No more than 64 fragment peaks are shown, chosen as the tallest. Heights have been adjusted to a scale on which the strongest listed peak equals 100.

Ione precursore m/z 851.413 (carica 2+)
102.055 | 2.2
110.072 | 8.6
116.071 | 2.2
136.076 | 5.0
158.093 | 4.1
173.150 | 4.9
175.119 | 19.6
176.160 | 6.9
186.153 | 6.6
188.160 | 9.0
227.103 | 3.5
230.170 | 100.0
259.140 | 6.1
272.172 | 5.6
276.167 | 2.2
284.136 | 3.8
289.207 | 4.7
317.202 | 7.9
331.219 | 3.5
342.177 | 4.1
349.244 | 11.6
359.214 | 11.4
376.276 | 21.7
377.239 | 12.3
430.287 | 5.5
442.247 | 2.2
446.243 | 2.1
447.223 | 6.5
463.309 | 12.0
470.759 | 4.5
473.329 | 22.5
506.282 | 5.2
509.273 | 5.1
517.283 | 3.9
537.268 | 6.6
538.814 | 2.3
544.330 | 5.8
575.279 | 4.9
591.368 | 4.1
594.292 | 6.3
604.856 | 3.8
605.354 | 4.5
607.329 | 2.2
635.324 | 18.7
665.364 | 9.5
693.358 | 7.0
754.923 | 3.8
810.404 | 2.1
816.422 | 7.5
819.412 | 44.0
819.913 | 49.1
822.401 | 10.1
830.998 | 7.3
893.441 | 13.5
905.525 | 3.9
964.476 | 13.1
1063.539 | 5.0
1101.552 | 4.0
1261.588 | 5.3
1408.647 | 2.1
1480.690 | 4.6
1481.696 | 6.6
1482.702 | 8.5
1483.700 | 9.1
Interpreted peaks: 175.12 y1 +R, 276.17 y2 +T, 377.24 b1 +(+229.16)-F, 537.27 b2 +C(+57.02), 594.29 b3 +G, 693.36 b4 +V, 822.40 b5 +E, 893.44 b6 +A, 964.48 b7 +A, 1063.54 b8 +V, 158.09 y1-NH3, 259.14 y2-NH3, 575.28 y5-CH4SO, 816.42 y8-CH4SO, 1101.55 y11-CH4SO, 1261.59 y12-CH4SO, 1408.65 b11-H2O, 349.24 a1, 509.27 a2, 665.36 a4, 819.41 precursor-CH4SO^2+, 102.06 E immonium, 230.17 cleaved tag, 819.91 precursor-CH4SO^2+ 13C
Proposed peptide: (+229.16)-FC(+57.02)GVEAAVSEM(+15.99)TR
ID confidence: confident
Competing matches: nothing close
Formula: C68[13C]4H117N18[15N]O24S2; Share of listed intensity explained: 57%; Bond coverage: 10 of 12; Source protein: Phosphoserine phosphatase (Psph, Q99LS3); Taxon: Mus musculus; Precursor neutral mass: 1700.811 Da; Stretches of unproven order: S9-M11

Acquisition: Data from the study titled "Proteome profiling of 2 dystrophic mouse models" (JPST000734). Organism(s): Mus musculus. Proteome profiling of tibialis anterior muscle from wild-type C57BL/6 mice and two dystrophin-deficient Duchenne muscular dystrophy models (mdx and mdx52) at three ages, with three mice per group. Each age was analysed as one TMT10 set containing all three genotypes, then fractionated by peptide isoelectric focusing. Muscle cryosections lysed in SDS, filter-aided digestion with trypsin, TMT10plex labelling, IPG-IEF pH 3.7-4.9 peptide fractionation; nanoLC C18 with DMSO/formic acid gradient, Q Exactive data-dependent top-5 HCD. Sample conditions: strain: C57BL/6 background; material: tibialis anterior muscle; health: mixed: healthy and Duchenne muscular dystrophy models; time: 80 weeks of age; multiplexed genotypes: wild type, mdx, mdx52 (3 mice each); fraction: IEF fraction 48. Proteolysis: trypsin. Data were collected with HCD fragmentation on Q Exactive.